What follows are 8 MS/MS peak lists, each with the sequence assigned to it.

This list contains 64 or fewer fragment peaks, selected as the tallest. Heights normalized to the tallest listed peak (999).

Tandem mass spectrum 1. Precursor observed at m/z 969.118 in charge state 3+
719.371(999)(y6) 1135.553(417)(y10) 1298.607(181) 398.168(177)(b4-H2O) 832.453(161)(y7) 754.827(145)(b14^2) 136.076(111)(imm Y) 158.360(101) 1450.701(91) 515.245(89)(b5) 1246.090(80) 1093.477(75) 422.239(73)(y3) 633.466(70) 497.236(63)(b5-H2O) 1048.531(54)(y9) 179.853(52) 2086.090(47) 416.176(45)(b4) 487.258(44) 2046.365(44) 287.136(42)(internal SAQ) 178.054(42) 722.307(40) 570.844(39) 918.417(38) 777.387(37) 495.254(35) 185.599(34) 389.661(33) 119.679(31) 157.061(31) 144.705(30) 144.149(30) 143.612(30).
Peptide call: ESAQVFDTKGNESDVYSSEIPAEFQK
Assignment confidence: 90%
Calculated monoisotopic mass: 2904.3301 Da | Share of listed intensity explained: 66% | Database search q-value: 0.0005 | Source protein: Valine--tRNA ligase (valS, Q8XCB3) | Observed mass: 2904.332 Da

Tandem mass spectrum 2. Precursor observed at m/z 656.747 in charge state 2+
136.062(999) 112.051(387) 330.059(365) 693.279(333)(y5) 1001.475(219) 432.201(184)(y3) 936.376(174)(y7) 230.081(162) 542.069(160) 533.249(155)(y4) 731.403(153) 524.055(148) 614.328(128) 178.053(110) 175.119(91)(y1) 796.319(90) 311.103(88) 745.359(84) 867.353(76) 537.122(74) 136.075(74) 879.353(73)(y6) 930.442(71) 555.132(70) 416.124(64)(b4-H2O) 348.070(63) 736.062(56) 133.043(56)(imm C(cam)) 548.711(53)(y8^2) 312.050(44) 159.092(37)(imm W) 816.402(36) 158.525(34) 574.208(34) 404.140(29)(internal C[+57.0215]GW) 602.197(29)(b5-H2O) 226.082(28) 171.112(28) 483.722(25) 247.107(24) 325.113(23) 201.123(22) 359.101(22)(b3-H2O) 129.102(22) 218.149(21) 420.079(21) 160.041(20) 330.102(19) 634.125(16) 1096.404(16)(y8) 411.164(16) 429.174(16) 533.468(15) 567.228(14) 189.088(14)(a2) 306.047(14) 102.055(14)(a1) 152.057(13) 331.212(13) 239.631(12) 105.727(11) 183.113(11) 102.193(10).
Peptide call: ESC[+57.0215]GWC[+57.0215]TPC[+57.0215]R
Assignment confidence: 99%
Calculated monoisotopic mass: 1311.4795 Da | Share of listed intensity explained: 25% | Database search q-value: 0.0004 | Source protein: NADH-quinone oxidoreductase subunit F (nuoF, P31979) | Observed mass: 1311.479 Da

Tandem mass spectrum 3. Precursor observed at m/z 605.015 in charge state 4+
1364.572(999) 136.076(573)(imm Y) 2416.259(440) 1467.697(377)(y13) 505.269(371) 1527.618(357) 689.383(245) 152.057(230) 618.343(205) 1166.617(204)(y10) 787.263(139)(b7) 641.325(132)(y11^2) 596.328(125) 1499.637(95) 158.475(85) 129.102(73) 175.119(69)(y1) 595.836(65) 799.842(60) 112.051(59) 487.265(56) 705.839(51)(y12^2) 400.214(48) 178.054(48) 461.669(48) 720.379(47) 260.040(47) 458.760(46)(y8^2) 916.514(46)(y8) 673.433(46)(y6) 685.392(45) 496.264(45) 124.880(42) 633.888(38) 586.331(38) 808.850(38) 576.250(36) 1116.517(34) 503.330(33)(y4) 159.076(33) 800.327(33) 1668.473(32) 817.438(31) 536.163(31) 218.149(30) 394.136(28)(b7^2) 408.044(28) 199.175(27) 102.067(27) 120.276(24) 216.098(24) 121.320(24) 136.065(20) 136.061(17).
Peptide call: M[+15.9949]DGHTDNYGEDSYNEGLSLKR
Assignment confidence: 90%
Calculated monoisotopic mass: 2416.0237 Da | Share of listed intensity explained: 28% | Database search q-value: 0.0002 | Source protein: Putative lipoprotein YfiB (yfiB, P07021) | Observed mass: 2416.031 Da

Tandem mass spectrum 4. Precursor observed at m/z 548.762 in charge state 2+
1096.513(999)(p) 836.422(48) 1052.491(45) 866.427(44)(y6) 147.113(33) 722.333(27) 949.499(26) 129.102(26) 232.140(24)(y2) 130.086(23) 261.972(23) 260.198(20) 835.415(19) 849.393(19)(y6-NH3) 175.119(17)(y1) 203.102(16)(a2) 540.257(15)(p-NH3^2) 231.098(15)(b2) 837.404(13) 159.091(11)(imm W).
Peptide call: TEWYREGR
Assignment confidence: 90%
Calculated monoisotopic mass: 1095.5098 Da | Share of listed intensity explained: 79% | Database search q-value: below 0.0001 | Source protein: Small ribosomal subunit protein uS3 (rpsC, P0A7V5) | Observed mass: 1095.509 Da

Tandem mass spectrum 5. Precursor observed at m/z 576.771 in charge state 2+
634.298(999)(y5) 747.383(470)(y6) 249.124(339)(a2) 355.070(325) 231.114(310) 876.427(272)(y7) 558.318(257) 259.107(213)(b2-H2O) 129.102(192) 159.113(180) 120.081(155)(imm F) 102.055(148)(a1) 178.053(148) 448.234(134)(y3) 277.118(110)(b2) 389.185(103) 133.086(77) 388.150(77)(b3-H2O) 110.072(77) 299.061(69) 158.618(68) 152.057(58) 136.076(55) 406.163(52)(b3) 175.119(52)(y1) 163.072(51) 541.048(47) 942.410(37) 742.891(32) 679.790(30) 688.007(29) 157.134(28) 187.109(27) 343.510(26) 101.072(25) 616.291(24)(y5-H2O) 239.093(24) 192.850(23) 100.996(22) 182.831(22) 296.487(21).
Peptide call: EFELGEC[+57.0215]LR
Assignment confidence: 99%
Calculated monoisotopic mass: 1151.5281 Da | Share of listed intensity explained: 56% | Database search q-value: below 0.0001 | Source protein: Ribonuclease 3 (rnc, P0A7Y2) | Observed mass: 1151.527 Da

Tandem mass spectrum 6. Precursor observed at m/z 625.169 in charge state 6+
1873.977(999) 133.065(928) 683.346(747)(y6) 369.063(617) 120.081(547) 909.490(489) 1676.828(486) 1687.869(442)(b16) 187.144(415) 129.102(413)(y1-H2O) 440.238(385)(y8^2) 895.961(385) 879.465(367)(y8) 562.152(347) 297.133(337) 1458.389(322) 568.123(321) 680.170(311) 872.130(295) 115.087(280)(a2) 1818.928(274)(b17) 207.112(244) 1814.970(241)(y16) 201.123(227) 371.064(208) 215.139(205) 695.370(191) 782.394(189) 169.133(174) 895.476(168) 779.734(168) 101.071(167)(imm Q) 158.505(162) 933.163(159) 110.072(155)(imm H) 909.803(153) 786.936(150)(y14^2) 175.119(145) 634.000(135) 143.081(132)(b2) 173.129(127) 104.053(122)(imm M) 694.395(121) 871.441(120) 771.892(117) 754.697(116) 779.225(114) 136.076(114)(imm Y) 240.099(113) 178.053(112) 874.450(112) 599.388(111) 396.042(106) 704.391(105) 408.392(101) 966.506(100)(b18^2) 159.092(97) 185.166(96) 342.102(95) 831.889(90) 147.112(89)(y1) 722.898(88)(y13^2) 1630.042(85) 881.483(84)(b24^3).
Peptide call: AAITAAYRRPETEAVSMLLEQARLPQPVAEQAHK
Assignment confidence: 90%
Calculated monoisotopic mass: 3744.9734 Da | Share of listed intensity explained: 28% | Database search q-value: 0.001 | Source protein: Bifunctional protein PutA (putA, P09546) | Observed mass: 3744.970 Da

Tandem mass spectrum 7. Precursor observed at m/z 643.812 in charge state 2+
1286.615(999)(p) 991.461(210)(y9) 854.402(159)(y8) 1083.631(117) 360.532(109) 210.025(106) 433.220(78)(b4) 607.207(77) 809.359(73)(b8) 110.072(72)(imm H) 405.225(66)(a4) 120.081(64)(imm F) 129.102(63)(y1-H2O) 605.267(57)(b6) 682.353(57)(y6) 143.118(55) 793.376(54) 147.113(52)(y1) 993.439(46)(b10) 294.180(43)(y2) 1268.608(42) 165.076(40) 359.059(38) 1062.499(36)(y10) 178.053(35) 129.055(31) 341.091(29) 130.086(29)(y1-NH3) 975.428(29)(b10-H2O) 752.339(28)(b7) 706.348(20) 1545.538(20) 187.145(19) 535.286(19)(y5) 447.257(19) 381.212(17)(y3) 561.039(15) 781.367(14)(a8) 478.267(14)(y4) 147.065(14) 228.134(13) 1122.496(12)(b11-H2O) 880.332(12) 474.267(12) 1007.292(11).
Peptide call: [-17.0265]-QLAHGDFGPSFK
Assignment confidence: 99%
Calculated monoisotopic mass: 1285.6091 Da | Share of listed intensity explained: 72% | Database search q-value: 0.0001 | Source protein: Oligopeptide transport system permease protein OppB (oppB, P0AFH4) | Observed mass: 1285.609 Da

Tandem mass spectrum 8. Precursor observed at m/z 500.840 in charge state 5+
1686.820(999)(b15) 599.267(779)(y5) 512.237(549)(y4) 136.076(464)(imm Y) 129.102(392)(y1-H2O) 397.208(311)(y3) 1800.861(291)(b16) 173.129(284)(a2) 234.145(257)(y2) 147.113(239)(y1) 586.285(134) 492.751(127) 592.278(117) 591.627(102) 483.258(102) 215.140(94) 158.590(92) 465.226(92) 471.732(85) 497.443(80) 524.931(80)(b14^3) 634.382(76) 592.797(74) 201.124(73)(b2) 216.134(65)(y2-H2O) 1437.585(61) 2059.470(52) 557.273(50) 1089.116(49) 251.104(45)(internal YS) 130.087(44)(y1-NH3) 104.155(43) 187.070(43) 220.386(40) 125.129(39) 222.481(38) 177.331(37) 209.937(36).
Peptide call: VTNKKGNTSLYDHNNNTSDYSK
Assignment confidence: 90%
Calculated monoisotopic mass: 2499.1626 Da | Share of listed intensity explained: 75% | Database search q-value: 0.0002 | Source protein: Protease 7 (ompT, P09169) | Observed mass: 2499.164 Da

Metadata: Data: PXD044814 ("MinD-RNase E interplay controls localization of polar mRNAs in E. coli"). Material from Escherichia coli was analysed. Proteins were cut into peptides with trypsin. Data acquired on Q Exactive Plus. Where isotope peaks gave a fragment's charge, it was converted to its singly charged m/z.